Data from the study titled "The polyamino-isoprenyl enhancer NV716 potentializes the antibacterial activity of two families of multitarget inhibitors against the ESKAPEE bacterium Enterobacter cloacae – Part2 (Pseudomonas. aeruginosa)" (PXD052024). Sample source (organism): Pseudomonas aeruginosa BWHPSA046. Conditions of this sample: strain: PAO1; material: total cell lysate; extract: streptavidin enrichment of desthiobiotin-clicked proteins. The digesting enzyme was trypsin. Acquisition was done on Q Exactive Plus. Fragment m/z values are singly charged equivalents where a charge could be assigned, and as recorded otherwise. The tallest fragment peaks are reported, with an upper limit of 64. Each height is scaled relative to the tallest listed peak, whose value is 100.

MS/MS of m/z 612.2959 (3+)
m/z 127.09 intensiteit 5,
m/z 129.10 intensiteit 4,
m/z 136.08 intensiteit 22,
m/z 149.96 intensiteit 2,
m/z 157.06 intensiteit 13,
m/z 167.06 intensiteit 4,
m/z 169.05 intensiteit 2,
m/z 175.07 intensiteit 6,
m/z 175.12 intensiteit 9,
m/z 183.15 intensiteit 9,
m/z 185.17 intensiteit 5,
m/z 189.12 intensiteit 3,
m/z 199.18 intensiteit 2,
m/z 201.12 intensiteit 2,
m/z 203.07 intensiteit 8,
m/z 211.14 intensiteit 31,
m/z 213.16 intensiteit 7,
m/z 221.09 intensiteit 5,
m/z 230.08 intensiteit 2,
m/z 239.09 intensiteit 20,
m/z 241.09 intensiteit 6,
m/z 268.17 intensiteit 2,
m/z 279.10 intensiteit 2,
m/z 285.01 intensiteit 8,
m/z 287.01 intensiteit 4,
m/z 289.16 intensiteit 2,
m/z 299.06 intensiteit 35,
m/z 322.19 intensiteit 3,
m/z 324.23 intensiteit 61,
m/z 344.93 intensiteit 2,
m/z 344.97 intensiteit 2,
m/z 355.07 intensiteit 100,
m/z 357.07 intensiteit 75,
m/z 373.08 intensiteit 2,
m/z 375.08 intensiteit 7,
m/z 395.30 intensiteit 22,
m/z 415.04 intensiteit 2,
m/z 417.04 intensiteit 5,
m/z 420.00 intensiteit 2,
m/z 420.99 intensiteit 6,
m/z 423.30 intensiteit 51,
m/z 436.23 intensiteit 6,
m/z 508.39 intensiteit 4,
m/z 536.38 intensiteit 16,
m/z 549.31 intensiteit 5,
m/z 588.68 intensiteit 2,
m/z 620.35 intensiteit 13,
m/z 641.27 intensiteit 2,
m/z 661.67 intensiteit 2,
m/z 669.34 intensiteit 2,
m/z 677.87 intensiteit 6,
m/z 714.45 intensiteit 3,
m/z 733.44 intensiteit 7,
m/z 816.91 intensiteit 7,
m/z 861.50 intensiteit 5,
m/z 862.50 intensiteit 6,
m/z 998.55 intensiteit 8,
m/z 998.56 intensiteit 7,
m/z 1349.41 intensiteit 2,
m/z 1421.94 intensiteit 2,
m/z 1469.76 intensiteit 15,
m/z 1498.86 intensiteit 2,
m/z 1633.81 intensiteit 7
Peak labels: 175.12 [y1 +R] | 289.16 [y2 +N] | 436.23 [y3 +F] | 549.31 [y4 +L] | 620.35 [y5 +A] | 733.44 [y6 +L] | 861.50 [y7 +Q] | 998.55 [y8 +H] | 677.87 [y11²⁺ +NLE] | 1469.76 [y12 +D] | 816.91 [y13²⁺ +Y] | 203.07 [b2 +SD] | 175.07 [a2] | 136.08 [imm(Y)]
Peptide call: SDYDNLEHQLALFNR, probability 99%
Modifications: none
Monoisotopic mass: 1833.8646 Da
Share of listed intensity explained: 17%
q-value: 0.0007
Precursor neutral mass: 1833.866 Da
Residues whose order the peaks leave open: S1-D2, N5-E7